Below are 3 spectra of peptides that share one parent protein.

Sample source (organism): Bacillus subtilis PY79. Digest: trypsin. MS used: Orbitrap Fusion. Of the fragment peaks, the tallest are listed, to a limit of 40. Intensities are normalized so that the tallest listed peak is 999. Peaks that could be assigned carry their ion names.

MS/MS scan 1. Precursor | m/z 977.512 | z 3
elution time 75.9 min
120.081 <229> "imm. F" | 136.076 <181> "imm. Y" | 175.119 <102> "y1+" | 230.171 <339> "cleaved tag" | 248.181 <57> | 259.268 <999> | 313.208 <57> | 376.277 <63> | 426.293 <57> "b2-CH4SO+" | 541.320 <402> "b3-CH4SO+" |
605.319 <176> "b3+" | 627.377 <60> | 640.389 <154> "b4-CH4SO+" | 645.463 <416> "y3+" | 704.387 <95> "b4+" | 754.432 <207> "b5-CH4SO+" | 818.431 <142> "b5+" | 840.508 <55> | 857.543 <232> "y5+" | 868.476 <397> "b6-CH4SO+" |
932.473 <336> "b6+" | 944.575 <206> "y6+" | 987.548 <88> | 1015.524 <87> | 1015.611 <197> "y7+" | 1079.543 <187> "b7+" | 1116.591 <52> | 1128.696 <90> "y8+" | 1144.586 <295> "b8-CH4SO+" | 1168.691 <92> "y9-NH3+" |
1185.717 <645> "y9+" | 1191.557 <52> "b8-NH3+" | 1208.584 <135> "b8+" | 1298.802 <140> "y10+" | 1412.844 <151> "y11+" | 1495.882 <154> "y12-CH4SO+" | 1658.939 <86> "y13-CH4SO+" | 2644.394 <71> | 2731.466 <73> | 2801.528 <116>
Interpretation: (+229.16)-M(+15.99)LDVNNFEYM(+15.99)NIGLASPDK(+229.16)IR (0.99)

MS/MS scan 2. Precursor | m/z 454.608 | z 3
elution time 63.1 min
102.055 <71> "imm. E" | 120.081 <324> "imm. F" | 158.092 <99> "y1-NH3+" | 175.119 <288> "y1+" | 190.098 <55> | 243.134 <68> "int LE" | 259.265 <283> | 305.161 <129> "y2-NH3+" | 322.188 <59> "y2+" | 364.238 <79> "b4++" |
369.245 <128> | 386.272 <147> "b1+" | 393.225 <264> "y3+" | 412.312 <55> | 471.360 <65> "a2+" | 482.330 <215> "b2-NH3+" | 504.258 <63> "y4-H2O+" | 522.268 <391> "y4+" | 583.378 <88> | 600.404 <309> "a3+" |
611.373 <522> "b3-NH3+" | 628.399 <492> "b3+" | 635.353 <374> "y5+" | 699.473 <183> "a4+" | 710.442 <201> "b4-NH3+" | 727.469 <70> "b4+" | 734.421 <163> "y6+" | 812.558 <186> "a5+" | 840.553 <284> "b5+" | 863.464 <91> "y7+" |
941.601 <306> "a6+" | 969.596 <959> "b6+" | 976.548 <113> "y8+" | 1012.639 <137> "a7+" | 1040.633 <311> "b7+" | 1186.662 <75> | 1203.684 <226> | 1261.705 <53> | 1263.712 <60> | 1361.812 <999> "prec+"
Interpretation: (+229.16)-RLEVLEAFR (0.99)

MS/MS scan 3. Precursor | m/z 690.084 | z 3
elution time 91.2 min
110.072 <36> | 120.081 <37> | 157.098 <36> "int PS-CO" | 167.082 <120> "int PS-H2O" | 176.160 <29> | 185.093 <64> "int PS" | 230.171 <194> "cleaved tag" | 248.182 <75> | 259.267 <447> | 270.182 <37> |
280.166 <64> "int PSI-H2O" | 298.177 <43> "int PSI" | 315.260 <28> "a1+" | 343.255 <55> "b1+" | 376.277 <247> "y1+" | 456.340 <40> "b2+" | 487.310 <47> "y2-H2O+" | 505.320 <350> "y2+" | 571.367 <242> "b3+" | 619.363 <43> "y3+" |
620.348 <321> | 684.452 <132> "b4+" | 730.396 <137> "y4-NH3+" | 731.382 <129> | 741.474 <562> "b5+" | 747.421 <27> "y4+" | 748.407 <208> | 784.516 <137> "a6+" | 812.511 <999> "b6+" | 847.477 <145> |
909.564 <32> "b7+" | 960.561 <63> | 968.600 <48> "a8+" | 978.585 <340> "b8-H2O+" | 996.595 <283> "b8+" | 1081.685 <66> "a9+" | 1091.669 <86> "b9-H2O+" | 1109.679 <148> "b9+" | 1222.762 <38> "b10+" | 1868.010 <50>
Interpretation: (+229.16)-LLDLGAPSIIVQNEK(+229.16) (0.99)

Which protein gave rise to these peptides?
DNA-directed RNA polymerase subunit beta' (rpoC, P37871).

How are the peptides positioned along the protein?
MLDVNNFEYMNIGLASPDKIR (1-21), RLEVLEAFR (209-217), LLDLGAPSIIVQNEK (271-285).

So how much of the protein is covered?
4% (45 of 1199 residues).